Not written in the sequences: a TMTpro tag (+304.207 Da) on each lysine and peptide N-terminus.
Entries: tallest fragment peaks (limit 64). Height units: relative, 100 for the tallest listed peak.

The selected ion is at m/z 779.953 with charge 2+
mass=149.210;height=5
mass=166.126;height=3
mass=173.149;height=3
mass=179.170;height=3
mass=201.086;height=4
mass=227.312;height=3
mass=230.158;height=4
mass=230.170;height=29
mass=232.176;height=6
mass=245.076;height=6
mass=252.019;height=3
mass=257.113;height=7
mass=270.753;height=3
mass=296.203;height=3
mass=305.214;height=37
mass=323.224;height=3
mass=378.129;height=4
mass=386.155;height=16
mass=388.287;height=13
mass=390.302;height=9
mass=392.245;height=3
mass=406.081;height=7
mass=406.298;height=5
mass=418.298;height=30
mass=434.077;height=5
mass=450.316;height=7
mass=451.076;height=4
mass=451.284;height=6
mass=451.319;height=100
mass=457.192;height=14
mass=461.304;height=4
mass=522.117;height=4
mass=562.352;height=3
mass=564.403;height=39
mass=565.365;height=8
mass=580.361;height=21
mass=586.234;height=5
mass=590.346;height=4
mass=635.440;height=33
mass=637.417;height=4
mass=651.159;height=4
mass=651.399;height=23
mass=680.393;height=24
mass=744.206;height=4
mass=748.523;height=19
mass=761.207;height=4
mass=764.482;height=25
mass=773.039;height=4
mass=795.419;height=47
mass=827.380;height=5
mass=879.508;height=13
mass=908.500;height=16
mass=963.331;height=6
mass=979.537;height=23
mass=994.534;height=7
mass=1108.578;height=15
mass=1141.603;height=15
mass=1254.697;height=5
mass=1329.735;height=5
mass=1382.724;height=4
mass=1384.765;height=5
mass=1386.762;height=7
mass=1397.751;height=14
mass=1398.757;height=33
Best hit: LFDDLAEK
Conf.: 99%
Mods: only the fixed ones
Chemical formula: C59[13C]14H117N11[15N]4O21
Theoretical neutral mass: 1557.8900 Da
Explained intensity: 53%
Bond coverage: 7 of 7
Species: Mus musculus
Stretches of unproven order: none
Identified fragments:
451.319	y1
795.419	b4
305.214	whole tag
418.298	b1
764.482	y4
680.393	b3
651.399	y3
979.537	b6
580.361	y2
908.500	b5
1108.578	b7
1141.603	y7
879.508	y5
390.302	a1
565.365	b2
994.534	y6
201.086	internal AE
378.129	internal FDD
562.352	y2-H2O

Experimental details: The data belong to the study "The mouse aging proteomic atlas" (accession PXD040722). Derived from Mus musculus. Sample details: strain: C57BL/6J; genotype: wild type; mixed in run: ages 6, 15, 24 and 30 months. Cleaved with trypsin. MS used: Orbitrap Fusion Lumos.